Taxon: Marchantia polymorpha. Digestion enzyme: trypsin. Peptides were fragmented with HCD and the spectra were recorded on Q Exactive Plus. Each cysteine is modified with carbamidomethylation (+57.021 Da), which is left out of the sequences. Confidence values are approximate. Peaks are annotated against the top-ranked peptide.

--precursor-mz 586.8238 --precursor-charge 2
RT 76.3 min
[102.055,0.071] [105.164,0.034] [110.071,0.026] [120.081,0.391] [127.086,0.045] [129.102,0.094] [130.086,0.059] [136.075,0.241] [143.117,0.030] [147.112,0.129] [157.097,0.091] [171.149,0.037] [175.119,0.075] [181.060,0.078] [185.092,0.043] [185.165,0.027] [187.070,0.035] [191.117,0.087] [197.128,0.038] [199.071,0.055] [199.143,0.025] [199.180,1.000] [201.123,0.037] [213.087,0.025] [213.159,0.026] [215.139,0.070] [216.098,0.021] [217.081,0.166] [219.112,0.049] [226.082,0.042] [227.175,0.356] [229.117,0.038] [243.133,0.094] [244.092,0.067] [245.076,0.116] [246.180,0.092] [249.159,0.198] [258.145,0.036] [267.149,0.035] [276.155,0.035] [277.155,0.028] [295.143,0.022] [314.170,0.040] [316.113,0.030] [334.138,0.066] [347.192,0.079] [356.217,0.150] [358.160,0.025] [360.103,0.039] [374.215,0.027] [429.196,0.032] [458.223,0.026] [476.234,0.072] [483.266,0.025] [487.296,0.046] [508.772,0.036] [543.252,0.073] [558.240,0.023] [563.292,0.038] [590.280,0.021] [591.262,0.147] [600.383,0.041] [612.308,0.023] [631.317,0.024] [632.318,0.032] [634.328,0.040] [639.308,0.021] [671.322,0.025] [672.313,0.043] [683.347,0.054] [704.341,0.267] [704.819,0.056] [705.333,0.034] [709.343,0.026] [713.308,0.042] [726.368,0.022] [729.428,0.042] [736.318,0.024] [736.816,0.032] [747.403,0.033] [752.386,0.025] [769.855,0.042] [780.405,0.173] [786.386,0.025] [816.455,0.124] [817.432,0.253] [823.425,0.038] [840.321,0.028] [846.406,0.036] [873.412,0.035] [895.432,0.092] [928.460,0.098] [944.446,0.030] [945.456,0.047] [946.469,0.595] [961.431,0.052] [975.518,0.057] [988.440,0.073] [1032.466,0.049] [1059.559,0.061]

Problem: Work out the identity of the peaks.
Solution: y1 +K (147.11) | y2 +E (276.16) | y3 +A (347.19) | y4 +E (476.23) | y5 +D (591.26) | y6 +L (704.34) | y7 +I (817.43) | y8 +E (946.47) | y9 +I (1059.56) | b2 +LI (227.18) | b3 +E (356.22) | y1-H2O (129.10) | y1-NH3 (130.09) | y2-H2O (258.15) | y4-H2O (458.22) | y8-H2O (928.46) | a2 (199.18) | int LD-CO (201.12) | int IE-CO (215.14) | int DE-CO (217.08) | int LD (229.12) | int IE (243.13) | int DE (245.08) | int DEA (316.11) | int LDE (358.16) | int LDEA (429.20) | immonium E (102.06)

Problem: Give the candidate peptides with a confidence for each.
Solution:
1. LIEILDEAEK (prob. 99%)
Probable second peptide in the scan: VVDLLAPYQR (2+), giving y1 (175.12) | b2 (199.14) | b3 (314.17) | y4 (563.29) | y5 (634.33) | y8 (975.52)